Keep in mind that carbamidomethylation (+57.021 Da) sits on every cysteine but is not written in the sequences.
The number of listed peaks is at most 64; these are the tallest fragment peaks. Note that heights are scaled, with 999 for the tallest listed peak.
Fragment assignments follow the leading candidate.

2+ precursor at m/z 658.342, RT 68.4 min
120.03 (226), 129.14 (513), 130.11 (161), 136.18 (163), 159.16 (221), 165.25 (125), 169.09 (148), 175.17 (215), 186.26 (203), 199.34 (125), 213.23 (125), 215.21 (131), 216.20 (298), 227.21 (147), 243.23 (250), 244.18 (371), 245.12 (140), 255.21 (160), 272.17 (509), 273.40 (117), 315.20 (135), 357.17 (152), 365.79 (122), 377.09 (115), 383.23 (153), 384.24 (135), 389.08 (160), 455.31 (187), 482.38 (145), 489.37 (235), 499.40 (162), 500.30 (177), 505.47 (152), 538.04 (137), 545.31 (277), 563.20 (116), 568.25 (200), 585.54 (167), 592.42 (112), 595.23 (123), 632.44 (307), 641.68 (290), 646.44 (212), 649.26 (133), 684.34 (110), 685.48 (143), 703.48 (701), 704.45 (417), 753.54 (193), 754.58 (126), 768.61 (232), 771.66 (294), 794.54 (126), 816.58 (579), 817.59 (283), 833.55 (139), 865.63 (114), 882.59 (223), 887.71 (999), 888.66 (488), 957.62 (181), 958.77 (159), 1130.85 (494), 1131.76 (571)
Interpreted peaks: 175.17 y1 +R, 632.44 y5, 703.48 y6 +A, 816.58 y7 +I, 887.71 y8 +A, 1130.85 y10 +GW, 186.26 b2 +GQ, 243.23 b3 +G, 500.30 b5 +WA, 684.34 b7 +IA, 685.48 y6-H2O, 169.09 b2-NH3, 482.38 b5-H2O, 882.59 b9-H2O, 215.21 a3, 159.16 imm(W), 704.45 y6 iso1, 817.59 y7 iso1, 888.66 y8 iso1
Candidates:
1. GQGWAIAESIQR (prob. 99%)
Mods: none | Chemical formula: C57H90N18O18 | Backbone bonds with an ion: 7 of 11 | Protein: Acetyl-coenzyme A carboxylase carboxyl transferase subunit alpha (accA, Q9RV16)

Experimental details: Biological source: Deinococcus radiodurans R1 = ATCC 13939 = DSM 20539. The proteins had been digested by trypsin. Fragmentation = HCD. The fragment scans are low resolution (about ±0.5 m/z).